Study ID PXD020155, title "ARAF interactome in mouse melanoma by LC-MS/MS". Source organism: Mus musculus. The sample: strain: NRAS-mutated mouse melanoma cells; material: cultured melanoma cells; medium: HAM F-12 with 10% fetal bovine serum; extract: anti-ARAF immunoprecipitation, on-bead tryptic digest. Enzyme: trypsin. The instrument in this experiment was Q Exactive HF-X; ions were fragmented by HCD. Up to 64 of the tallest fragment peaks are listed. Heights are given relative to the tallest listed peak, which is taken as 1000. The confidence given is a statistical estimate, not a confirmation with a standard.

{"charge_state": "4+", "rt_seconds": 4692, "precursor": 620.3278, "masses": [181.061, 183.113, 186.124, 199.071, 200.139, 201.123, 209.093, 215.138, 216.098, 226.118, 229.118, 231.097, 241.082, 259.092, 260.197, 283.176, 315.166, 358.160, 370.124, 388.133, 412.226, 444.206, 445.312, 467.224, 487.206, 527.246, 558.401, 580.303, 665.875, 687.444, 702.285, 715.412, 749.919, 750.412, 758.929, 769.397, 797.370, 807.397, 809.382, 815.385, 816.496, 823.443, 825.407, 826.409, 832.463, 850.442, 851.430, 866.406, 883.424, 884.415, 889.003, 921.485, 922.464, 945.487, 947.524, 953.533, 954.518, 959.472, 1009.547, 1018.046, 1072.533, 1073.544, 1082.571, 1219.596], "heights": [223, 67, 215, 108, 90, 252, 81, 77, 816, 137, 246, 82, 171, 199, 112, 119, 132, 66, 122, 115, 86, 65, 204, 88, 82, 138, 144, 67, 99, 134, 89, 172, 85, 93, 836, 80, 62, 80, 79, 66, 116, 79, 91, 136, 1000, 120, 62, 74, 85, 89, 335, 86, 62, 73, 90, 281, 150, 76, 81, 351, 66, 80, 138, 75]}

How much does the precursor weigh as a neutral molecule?
2477.282 Da, the result of (m/z minus 1.00728) times 4.

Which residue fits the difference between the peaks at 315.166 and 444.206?
Taking the difference yields 129.040, in agreement with glutamate (E), residue mass 129.043.

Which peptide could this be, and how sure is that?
{"SQVEEELFSVRVQMEELGKLK": "firm, 99%"}

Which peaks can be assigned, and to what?
832.46 → y(14)^2
758.93 → y(13)^2
216.10 → b(2)
1018.05 → y(17)^2
889.00 → y(15)^2
953.53 → y(16)^2
201.12 → internal-VE-28
229.12 → internal-VE
186.12 → internal-GK
445.31 → y(4)
259.09 → internal-EE
715.41 → y(12)^2
241.08 → internal-EE-18
558.40 → y(5)
1082.57 → y(18)^2
687.44 → y(6)
315.17 → b(3)
370.12 → internal-EEE-18
388.13 → internal-EEE
260.20 → y(2)
199.07 → b(2)-17
665.88 → y(11)^2
750.41 → y(13)-17^2
947.52 → y(8)
702.29 → b(6)
749.92 → y(13)-18^2
487.21 → internal-VEEE
231.10 → internal-EE-28
1009.55 → y(17)-17^2
815.39 → b(7)
358.16 → internal-VEE
444.21 → b(4)
797.37 → b(7)-18

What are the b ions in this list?
b2, b3, b4, b6 and b7.

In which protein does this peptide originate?
Plectin (Plec, Q9QXS1), residues 2369 to 2389.